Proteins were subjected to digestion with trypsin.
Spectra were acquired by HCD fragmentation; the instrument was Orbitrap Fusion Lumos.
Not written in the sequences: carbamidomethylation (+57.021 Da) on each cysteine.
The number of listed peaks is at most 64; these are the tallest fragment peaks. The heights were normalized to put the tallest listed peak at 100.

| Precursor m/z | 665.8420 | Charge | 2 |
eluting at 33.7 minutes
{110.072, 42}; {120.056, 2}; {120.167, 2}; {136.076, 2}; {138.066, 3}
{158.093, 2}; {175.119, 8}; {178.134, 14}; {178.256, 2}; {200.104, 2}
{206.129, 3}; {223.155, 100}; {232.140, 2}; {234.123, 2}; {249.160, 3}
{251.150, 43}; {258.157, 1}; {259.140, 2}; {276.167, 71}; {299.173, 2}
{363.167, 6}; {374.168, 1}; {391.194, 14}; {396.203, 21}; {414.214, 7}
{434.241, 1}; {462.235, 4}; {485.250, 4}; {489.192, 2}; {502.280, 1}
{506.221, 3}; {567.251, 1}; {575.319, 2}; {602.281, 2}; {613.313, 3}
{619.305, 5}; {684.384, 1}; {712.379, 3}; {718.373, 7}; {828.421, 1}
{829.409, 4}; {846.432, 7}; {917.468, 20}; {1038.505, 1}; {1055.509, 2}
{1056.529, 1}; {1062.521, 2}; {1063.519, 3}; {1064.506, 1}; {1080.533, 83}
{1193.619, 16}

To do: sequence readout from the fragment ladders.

With a charge of 2+, the precursor at m/z 665.8420 amounts to 1329.669 Da as a neutral molecule.

y fragments, read from the C-terminus, starting with one water and one proton (19.018):
y1 175.119: +156.101 = R
y2 276.167: +101.048 = T
y3 391.194: +115.027 = D
y4 506.221: +115.027 = D
y5 619.305: +113.084 = L/I
y6 718.373: +99.068 = V
y7 846.432: +128.059 = Q
y8 917.468: +71.036 = A
y9 1080.533: +163.065 = Y
y10 1193.619: +113.086 = L/I
MH+ minus the last y ion: 137.06 = H

b series, N-terminal end first, starting from the mass of a proton (1.007):
b2 251.150: +250.143 = a gap, perhaps H + L/I
b3 414.214: +163.064 = Y
b4 485.250: +71.036 = A
b5 613.313: +128.063 = Q
b6 712.379: +99.066 = V
b? 1055.509: +343.130 = an unresolved gap
Delta mass, final b ion to full peptide (MH+ minus water): 257.16 = a gap, perhaps E + K, or R + T

Result: HIYAQVIDDTR, 1329.668 Da (calculated). The ladders do not distinguish L from I.

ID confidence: confident
Peak identities: 110.072 immonium H, 136.076 immonium Y, 158.093 y1-NH3+, 175.119 y1+, 200.104 AQ internal, 223.155 a2+, 251.150 b2+, 258.157 y2-H2O+, 259.140 y2-NH3+, 276.167 y2+, 299.173 AQV internal, 363.167 YAQ internal, 374.168 y3-NH3+, 391.194 y3+, 396.203 b3-H2O+, 414.214 b3+, 462.235 b8-NH3++, 485.250 b4+, 489.192 y4-NH3+, 506.221 y4+, 602.281 y5-NH3+, 613.313 b5+, 619.305 y5+, 684.384 a6+, 712.379 b6+, 718.373 y6+, 828.421 y7-H2O+, 829.409 y7-NH3+, 846.432 y7+, 917.468 y8+, 1055.509 b9+, 1062.521 y9-H2O+, 1080.533 y9+, 1193.619 y10+